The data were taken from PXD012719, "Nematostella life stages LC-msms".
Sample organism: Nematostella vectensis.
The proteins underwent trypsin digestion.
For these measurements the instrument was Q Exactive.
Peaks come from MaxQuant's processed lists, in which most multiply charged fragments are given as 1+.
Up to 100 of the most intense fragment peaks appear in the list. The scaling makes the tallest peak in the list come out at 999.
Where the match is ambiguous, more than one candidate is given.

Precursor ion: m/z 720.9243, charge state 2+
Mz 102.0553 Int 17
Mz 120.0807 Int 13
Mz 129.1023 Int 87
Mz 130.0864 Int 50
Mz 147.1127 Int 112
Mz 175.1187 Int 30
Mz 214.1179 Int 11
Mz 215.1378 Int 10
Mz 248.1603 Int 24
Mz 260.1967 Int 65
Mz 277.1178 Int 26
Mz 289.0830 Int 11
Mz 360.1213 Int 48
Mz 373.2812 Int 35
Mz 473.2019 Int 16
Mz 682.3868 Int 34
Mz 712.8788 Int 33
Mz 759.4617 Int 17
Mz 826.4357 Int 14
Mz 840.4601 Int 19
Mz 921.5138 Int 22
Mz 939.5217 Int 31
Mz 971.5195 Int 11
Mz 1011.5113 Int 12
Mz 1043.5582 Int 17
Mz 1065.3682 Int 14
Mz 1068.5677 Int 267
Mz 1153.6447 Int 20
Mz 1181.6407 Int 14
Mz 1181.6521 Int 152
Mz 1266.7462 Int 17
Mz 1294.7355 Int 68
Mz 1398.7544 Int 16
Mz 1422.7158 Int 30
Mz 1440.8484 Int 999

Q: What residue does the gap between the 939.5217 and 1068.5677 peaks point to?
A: Spacing 129.0460 -> glutamate (E), residue mass 129.0426.

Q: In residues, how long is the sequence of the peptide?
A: 13 amino acid residues.

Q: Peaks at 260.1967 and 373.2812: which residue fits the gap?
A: The difference is 113.0845, which corresponds to leucine or isoleucine (L/I), residue mass 113.0841.

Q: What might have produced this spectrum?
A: ITVRPDASVELIK
Probability correct: 0.99

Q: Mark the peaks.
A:
Imm-E: 102.0553
y1-H2O: 129.1023
y1-NH3: 130.0864
y1: 147.1127
b2: 215.1378
y2: 260.1967
y3: 373.2812
b6: 682.3868
y7: 759.4617
b8: 840.4601
b9-H2O: 921.5138
b9: 939.5217
b10: 1068.5677
b11: 1181.6521
a12: 1266.7462
b12: 1294.7355
parent: 1440.8484

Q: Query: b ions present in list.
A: b2, b6, b8, b9, b10, b11 and b12.

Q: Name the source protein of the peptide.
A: Neuroglian (NEMVEDRAFT_v1g240518, A7RT95), residues 596 to 608.